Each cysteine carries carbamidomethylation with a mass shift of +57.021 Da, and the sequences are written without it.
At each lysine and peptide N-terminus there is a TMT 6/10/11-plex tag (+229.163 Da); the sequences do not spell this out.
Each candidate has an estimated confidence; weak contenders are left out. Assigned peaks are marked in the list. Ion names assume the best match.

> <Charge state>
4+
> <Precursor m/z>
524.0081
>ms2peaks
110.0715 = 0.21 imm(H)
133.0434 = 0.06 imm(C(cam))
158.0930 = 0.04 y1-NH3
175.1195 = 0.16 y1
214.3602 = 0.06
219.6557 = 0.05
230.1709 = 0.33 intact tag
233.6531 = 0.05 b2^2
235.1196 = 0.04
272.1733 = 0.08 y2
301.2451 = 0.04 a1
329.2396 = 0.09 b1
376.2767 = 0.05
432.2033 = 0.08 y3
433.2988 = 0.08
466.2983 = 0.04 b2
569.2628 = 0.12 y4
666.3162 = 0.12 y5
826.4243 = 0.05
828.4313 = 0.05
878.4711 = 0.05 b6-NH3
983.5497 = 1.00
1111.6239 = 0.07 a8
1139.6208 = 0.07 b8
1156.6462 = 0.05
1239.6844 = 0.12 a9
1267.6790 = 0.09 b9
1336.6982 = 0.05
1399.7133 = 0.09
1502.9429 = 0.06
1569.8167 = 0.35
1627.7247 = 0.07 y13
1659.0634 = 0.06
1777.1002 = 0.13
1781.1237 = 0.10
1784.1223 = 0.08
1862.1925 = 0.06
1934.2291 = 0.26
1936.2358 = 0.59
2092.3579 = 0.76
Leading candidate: VHSGERPFQCPHCPR, high, 99%
Mods: only the fixed ones | Formula: C86[13C]4H138N29[15N]O24S2 | Calculated mass: 2092.0046 Da | Backbone bonds with an ion: 9 of 14 | From protein: Zinc finger protein 581 (ZNF581, Q9P0T4) | Taxon: Homo sapiens | Observed mass: 2092.003 Da

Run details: The material is from Homo sapiens. The proteins were cleaved with trypsin. What were the spectra measured on? Q Exactive HF-X. Fragment peaks have been charge-reduced to 1+ wherever their charge could be determined.